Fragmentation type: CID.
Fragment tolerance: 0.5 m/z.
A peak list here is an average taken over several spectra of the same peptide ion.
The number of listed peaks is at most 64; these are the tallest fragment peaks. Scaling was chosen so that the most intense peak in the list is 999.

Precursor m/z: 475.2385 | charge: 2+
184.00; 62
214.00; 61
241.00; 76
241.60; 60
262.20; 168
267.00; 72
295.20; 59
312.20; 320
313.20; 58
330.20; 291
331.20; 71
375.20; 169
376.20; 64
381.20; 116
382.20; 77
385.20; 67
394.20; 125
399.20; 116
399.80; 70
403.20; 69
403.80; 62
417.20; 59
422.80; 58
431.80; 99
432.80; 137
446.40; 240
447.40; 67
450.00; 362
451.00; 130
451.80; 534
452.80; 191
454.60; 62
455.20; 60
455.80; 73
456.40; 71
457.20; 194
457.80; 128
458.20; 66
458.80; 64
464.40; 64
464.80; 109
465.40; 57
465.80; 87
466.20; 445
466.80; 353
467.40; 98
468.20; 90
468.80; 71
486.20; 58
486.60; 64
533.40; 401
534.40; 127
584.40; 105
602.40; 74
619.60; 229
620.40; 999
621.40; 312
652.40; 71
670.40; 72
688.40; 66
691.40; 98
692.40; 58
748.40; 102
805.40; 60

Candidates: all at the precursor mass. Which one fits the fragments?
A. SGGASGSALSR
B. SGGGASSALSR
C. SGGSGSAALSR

B fits best. Matched b and y ions stand at 12 for A, 14 for B and 10 for C.

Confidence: high
Fragment matches:
y2 262.20
b5-H2O 312.20
b5 330.20
y3 375.20
b6-H2O 399.20
b6 417.20
y10^2 431.80
y4 446.40
y4 iso1 447.40
prec-H2O^2 466.20
b7-H2O 486.20
y5 533.40
y5 iso1 534.40
y6-H2O 602.40
y6 620.40
y6 iso1 621.40
b9-H2O 670.40
b9 688.40
y7 691.40
y7 iso1 692.40
y8 748.40
y9 805.40